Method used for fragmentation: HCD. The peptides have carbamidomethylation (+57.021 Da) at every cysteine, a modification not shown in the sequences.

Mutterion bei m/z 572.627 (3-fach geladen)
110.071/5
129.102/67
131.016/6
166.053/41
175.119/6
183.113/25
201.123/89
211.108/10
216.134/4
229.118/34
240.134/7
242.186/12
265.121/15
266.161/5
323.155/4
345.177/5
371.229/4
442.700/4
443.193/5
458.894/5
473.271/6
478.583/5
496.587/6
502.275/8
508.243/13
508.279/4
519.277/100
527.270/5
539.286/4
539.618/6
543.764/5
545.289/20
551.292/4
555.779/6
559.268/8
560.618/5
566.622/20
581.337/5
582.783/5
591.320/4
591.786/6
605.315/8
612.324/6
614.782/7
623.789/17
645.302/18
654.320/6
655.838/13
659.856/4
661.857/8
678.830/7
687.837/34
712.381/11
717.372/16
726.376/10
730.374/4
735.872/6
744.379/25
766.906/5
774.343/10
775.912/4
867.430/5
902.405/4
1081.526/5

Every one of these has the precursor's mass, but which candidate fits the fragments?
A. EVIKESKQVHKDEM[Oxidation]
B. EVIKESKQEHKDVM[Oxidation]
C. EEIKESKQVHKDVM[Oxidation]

B
Matched b and y ions per candidate: 9 for A, 14 for B and 8 for C.

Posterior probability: 99%
Ions assigned: [(110.071, "imm H"), (166.053, "y1"), (201.123, "a2"), (211.108, "b2-H2O"), (216.134, "internal-SK"), (229.118, "b2"), (242.186, "internal-IK"), (265.121, "y2"), (266.161, "internal-HK"), (323.155, "y5++"), (345.177, "internal-KES"), (371.229, "internal-IKE"), (442.700, "y7-H2O++"), (443.193, "y7-NH3++"), (458.894, "y11+++"), (473.271, "internal-KESK"), (496.587, "y12+++"), (508.243, "y4"), (527.270, "y9-CH4SO++"), (551.292, "precursor-CH4SO+++"), (559.268, "y9++"), (566.622, "precursor-H2O+++"), (614.782, "y10-H2O++"), (623.789, "y10++"), (645.302, "y5"), (655.838, "y11-CH4SO++"), (659.856, "b11-H2O++"), (678.830, "y11-H2O++"), (687.837, "y11++"), (712.381, "y12-CH4SO++"), (717.372, "b12-H2O++"), (726.376, "b12++"), (735.872, "y12-NH3++"), (744.379, "y12++"), (766.906, "b13-H2O++"), (774.343, "y6"), (775.912, "b13++"), (902.405, "y7")]